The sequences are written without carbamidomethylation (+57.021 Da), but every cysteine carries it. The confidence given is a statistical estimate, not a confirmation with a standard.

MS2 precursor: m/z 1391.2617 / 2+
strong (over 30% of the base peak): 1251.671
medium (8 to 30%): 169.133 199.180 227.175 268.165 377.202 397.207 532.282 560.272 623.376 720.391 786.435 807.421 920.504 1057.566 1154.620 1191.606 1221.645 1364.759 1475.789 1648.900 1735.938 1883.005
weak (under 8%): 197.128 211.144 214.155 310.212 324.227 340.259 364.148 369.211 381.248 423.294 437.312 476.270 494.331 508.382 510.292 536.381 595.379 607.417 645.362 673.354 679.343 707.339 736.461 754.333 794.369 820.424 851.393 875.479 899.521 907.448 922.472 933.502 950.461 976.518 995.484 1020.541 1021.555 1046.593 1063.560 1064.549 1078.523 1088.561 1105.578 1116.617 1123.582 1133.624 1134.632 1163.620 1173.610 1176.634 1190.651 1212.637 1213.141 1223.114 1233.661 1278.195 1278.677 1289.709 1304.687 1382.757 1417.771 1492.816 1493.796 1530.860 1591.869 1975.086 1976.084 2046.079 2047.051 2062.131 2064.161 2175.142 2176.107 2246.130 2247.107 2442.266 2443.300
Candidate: LLLPVAEYFSGVQLPPHLSPFVTEK (99%)
Molecular formula: C134H205N29O35; Explained intensity: 74%; Bonds covered: 20 of 24; From protein: Pescadillo homolog (PES1, O00541); Protein positions: 406-430; Taxon: Homo sapiens
Assigned peaks:
377.202: y3
476.270: y4
720.391: y6
807.421: y7
920.504: y8
1057.566: y9
1154.620: y10
1251.671: y11
1364.759: y12
1492.816: y13
1591.869: y14
1648.900: y15
1735.938: y16
1883.005: y17
2046.079: y18
2246.130: y20
1123.582: y20^2+
2442.266: y22
1221.645: y22^2+
227.175: b2
340.259: b3
437.312: b4
536.381: b5
607.417: b6
736.461: b7
899.521: b8
1046.593: b9
1133.624: b10
1190.651: b11
1289.709: b12
1417.771: b13
1530.860: b14
1975.086: b18
2062.131: b19
1233.661: y11-H2O
1475.789: y13-NH3
933.502: y17-NH3^2+
1212.637: y22-H2O^2+
199.180: a2
508.382: a5
1382.757: p-NH3^2+
169.133: internal PV-CO
197.128: internal PV
211.144: internal LP
268.165: internal PVA
310.212: internal LPV
324.227: internal LLP
364.148: internal AEY
381.248: internal LPVA
397.207: internal PVAE
423.294: internal LLPV
560.272: internal PVAEY
707.339: internal PVAEYF
1134.632: b10 13C
1213.141: y22-H2O^2+ 13C
1976.084: b18 13C

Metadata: The sample under study is from Homo sapiens. Proteins were proteolysed with trypsin. The peptide ions were fragmented by HCD.